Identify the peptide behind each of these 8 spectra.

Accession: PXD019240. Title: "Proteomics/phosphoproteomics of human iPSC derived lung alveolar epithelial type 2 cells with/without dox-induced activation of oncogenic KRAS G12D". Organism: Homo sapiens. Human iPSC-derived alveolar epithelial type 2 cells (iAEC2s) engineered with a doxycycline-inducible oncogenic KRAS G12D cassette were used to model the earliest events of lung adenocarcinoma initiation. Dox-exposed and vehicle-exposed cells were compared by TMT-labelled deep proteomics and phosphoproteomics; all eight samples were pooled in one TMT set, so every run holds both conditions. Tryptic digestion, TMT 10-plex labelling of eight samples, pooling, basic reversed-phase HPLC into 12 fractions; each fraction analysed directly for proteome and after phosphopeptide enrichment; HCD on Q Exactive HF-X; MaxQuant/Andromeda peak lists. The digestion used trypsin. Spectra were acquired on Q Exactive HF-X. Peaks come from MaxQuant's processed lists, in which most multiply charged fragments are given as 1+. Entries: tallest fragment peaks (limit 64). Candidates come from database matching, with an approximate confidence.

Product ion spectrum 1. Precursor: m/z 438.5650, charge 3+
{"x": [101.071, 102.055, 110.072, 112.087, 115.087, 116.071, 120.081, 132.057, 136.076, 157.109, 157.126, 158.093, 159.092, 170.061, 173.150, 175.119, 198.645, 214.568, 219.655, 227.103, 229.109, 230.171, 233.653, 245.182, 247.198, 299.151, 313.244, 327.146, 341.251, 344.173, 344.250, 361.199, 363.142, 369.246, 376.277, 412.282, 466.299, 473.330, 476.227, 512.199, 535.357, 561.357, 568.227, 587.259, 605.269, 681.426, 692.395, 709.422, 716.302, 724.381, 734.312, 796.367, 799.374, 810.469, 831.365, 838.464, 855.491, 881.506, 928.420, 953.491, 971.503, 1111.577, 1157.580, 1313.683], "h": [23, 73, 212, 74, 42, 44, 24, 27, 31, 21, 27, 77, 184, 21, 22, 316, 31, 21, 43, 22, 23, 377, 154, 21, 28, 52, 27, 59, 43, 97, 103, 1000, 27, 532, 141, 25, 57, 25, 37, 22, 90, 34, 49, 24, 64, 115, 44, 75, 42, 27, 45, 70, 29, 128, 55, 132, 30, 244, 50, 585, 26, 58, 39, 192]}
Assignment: [TMT6plex]-RPPEEDWR (confident, 99%)
Error: +0.4 ppm | Residues the ladder does not order: none
Fragment assignments: 175.119 [y1] | 361.199 [y2] | 476.227 [y3] | 605.269 [y4] | 734.312 [y5] | 831.365 [y6] | 928.420 [y7] | 709.422 [b4] | 838.464 [b5] | 953.491 [b6] | 157.109 [y1-H2O] | 158.093 [y1-NH3] | 344.173 [y2-NH3] | 587.259 [y4-H2O] | 716.302 [y5-H2O] | 466.299 [b2-NH3] | 233.653 [b2-NH3(2+)] | 692.395 [b4-NH3] | 681.426 [a4] | 810.469 [a5] | 1313.683 [p] | 227.103 [PE internal] | 568.227 [PPEED internal] | 102.055 [imm. E] | 112.087 [imm. R-NH3] | 159.092 [imm. W] | 230.171 [whole tag]

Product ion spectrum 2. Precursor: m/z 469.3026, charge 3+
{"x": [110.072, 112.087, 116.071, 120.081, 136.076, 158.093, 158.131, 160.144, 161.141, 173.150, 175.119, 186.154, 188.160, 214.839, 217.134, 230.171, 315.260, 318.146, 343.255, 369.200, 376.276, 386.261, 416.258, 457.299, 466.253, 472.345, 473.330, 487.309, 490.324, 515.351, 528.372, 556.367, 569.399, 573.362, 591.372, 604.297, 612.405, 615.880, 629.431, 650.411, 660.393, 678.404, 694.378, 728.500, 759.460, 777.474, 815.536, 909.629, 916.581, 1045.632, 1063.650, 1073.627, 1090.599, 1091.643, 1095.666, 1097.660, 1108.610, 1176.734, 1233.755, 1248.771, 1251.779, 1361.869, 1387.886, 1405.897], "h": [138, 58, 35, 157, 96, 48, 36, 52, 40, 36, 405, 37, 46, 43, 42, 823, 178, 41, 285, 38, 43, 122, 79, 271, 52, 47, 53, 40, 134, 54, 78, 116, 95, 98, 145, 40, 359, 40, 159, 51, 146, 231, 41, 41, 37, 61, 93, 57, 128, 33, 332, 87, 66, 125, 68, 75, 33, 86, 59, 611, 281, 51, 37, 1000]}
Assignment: [TMT6plex]-IFTSVPK[TMT6plex]R (confident, 99%)
Error: +0.1 ppm | Residues the ladder does not order: P6-K7
Fragment assignments: 175.119 [y1] | 629.431 [y3] | 728.500 [y4] | 815.536 [y5] | 916.581 [y6] | 1063.650 [y7] | 343.255 [b1] | 490.324 [b2] | 591.372 [b3] | 678.404 [b4] | 777.474 [b5] | 158.093 [y1-NH3] | 515.351 [y2-NH3] | 612.405 [y3-NH3] | 1045.632 [y7-H2O] | 573.362 [b3-H2O] | 660.393 [b4-H2O] | 759.460 [b5-H2O] | 315.260 [a1] | 650.411 [a4] | 1405.897 [p] | 112.087 [imm. R-NH3] | 120.081 [imm. F] | 230.171 [whole tag]

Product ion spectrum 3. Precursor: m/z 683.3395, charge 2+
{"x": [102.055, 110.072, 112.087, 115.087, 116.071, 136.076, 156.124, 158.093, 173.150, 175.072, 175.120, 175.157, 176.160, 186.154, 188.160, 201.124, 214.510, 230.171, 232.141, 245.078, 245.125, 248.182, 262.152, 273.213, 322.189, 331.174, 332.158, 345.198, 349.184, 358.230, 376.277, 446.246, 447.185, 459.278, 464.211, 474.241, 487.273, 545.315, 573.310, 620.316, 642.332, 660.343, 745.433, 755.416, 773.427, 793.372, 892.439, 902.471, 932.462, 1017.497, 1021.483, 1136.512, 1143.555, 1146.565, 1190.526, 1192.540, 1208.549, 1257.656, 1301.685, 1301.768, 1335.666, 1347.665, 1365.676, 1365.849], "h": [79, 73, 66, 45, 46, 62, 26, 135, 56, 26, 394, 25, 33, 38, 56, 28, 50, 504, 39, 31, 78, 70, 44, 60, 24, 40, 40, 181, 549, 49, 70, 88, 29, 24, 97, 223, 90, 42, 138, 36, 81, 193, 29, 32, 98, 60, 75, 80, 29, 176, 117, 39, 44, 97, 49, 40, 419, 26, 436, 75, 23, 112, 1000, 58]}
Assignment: [TMT6plex]-DEVSLEDSSR (confident, 99%)
Error: +1.6 ppm | Residues the ladder does not order: none
Fragment assignments: 175.120 [y1] | 262.152 [y2] | 349.184 [y3] | 464.211 [y4] | 793.372 [y7] | 892.439 [y8] | 1021.483 [y9] | 345.198 [b1] | 474.241 [b2] | 573.310 [b3] | 660.343 [b4] | 773.427 [b5] | 902.471 [b6] | 1017.497 [b7] | 158.093 [y1-NH3] | 245.125 [y2-NH3] | 331.174 [y3-H2O] | 332.158 [y3-NH3] | 447.185 [y4-NH3] | 642.332 [b4-H2O] | 755.416 [b5-H2O] | 446.246 [a2] | 545.315 [a3] | 745.433 [a5] | 1365.676 [p] | 175.072 [SS internal] | 201.124 [SL internal] | 245.078 [ED internal] | 102.055 [imm. E] | 112.087 [imm. R-NH3] | 230.171 [whole tag]

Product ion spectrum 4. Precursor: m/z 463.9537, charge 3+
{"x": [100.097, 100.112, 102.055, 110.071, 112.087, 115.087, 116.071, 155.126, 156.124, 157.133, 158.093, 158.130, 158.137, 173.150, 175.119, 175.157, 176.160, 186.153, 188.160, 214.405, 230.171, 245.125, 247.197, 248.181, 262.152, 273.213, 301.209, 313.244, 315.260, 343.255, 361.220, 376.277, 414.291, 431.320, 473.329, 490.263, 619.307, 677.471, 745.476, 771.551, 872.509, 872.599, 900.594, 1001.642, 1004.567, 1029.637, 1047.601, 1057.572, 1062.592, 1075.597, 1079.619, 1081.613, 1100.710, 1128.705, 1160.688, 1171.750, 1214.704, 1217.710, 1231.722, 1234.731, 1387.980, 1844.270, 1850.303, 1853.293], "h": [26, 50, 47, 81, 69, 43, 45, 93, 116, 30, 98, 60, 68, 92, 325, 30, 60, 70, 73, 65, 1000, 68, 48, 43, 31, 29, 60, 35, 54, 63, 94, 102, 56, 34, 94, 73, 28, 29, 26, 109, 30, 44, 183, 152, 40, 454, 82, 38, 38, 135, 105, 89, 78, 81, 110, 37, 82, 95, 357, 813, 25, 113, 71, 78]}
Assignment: [TMT6plex]-LAK[TMT6plex]EEVSR (confident, 99%)
Error: -0.0 ppm | Residues the ladder does not order: none
Fragment assignments: 175.119 [y1] | 262.152 [y2] | 361.220 [y3] | 490.263 [y4] | 619.307 [y5] | 1047.601 [y7] | 343.255 [b1] | 414.291 [b2] | 771.551 [b3] | 900.594 [b4] | 1029.637 [b5] | 1128.705 [b6] | 158.093 [y1-NH3] | 245.125 [y2-NH3] | 315.260 [a1] | 872.599 [a4] | 1001.642 [a5] | 1100.710 [a6] | 102.055 [imm. E] | 112.087 [imm. R-NH3] | 230.171 [whole tag]

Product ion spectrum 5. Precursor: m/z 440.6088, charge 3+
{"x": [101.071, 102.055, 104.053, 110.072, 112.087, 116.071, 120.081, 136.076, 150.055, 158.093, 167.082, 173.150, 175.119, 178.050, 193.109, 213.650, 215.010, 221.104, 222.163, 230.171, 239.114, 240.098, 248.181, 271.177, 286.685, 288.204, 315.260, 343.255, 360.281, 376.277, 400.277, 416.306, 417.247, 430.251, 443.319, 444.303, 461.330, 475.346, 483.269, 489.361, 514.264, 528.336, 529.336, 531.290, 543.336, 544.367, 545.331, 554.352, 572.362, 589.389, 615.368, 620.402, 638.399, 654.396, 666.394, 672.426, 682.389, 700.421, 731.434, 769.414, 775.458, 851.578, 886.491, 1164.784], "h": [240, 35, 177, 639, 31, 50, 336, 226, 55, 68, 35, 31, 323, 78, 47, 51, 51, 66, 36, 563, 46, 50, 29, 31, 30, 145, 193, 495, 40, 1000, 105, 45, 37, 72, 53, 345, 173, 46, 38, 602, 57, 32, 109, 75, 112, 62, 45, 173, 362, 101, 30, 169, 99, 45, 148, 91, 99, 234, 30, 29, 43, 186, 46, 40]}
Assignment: [TMT6plex]-LTQQMIK[TMT6plex] (confident, 99%)
Error: -0.2 ppm | Residues the ladder does not order: none
Fragment assignments: 376.277 [y1] | 489.361 [y2] | 620.402 [y3] | 343.255 [b1] | 444.303 [b2] | 572.362 [b3] | 700.421 [b4] | 731.434 [y4-NH3] | 430.251 [y5-NH3(2+)] | 554.352 [b3-H2O] | 315.260 [a1] | 416.306 [a2] | 544.367 [a3] | 672.426 [a4] | 101.071 [imm. Q] | 104.053 [imm. M] | 230.171 [whole tag]

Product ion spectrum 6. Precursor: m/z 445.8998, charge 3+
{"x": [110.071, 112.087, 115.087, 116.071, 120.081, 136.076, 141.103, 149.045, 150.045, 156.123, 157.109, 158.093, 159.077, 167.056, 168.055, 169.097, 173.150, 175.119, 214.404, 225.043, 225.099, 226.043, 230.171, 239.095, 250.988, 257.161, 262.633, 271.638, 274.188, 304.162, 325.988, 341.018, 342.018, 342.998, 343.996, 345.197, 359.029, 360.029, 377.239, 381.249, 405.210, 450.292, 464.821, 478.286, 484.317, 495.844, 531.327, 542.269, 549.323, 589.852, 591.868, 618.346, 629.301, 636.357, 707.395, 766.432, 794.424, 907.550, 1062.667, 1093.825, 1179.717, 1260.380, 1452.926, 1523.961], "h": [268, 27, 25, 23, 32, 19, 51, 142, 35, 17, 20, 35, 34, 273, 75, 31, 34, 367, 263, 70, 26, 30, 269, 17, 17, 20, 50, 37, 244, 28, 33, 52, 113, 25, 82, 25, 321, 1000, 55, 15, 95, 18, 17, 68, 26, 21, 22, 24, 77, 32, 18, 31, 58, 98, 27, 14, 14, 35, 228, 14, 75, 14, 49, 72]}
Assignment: [TMT6plex]-FTASASHTER (confident, 99%)
Error: -0.4 ppm | Residues the ladder does not order: none
Fragment assignments: 175.119 [y1] | 304.162 [y2] | 405.210 [y3] | 542.269 [y4] | 271.638 [y4(2+)] | 629.301 [y5] | 377.239 [b1] | 478.286 [b2] | 549.323 [b3] | 636.357 [b4] | 707.395 [b5] | 794.424 [b6] | 157.109 [y1-H2O] | 158.093 [y1-NH3] | 262.633 [y4-H2O(2+)] | 618.346 [b4-H2O] | 450.292 [a2] | 766.432 [a6] | 110.071 [imm. H] | 112.087 [imm. R-NH3] | 120.081 [imm. F] | 230.171 [whole tag]

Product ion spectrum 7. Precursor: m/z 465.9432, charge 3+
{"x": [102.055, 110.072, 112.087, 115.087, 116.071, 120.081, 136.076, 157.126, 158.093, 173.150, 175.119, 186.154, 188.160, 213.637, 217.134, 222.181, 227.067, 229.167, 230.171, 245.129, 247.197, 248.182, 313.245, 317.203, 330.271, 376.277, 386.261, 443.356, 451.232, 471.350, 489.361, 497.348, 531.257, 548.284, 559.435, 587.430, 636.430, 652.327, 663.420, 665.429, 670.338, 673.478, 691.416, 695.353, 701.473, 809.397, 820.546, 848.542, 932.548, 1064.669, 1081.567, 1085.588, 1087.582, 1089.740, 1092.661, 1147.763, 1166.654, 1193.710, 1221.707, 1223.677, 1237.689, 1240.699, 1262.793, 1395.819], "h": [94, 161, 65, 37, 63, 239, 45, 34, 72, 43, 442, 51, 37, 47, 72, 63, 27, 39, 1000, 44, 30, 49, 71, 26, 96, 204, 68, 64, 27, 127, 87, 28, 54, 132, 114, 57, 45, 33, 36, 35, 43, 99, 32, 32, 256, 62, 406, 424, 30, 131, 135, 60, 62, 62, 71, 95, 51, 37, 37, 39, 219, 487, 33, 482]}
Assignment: [TMT6plex]-K[TMT6plex]NFPFER (confident, 99%)
Error: +0.1 ppm | Residues the ladder does not order: none
Fragment assignments: 175.119 [y1] | 451.232 [y3] | 548.284 [y4] | 695.353 [y5] | 809.397 [y6] | 587.430 [b1] | 701.473 [b2] | 848.542 [b3] | 1092.661 [b5] | 1221.707 [b6] | 158.093 [y1-NH3] | 531.257 [y4-NH3] | 559.435 [a1] | 673.478 [a2] | 820.546 [a3] | 1064.669 [a5] | 1193.710 [a6] | 1395.819 [p] | 102.055 [imm. E] | 112.087 [imm. R-NH3] | 120.081 [imm. F] | 230.171 [whole tag]

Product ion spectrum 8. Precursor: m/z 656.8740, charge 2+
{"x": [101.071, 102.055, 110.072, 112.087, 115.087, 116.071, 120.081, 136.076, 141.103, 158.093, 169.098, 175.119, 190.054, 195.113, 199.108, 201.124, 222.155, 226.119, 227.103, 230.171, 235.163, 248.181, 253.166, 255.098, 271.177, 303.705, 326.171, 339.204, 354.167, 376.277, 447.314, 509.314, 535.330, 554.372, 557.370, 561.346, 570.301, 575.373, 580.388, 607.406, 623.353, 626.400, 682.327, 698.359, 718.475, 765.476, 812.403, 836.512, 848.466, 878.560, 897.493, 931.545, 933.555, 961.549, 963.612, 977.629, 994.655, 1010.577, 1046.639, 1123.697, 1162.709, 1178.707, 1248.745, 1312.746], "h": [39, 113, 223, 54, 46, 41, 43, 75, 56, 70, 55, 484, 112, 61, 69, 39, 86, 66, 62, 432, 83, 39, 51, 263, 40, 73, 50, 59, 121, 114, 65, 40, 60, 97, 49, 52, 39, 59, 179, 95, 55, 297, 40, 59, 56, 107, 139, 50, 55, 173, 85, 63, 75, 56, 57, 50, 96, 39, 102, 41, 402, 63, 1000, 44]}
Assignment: [Acetyl]-M[Oxidation]EVLRPQLIR (probable, 90%)
Error: +0.1 ppm | Residues the ladder does not order: V3-R5, P6-I9
Fragment assignments: 175.119 [y1] | 626.400 [y5] | 994.655 [y8] | 1123.697 [y9] | 190.054 [b1] | 158.093 [y1-NH3] | 271.177 [y2-NH3] | 765.476 [y6-NH3] | 878.560 [y7-NH3] | 977.629 [y8-NH3] | 255.098 [b2-CH4SO] | 354.167 [b3-CH4SO] | 623.353 [b5-CH4SO] | 848.466 [b7-CH4SO] | 961.549 [b8-CH4SO] | 1312.746 [p] | 339.204 [PQL internal] | 101.071 [imm. Q] | 102.055 [imm. E] | 112.087 [imm. R-NH3]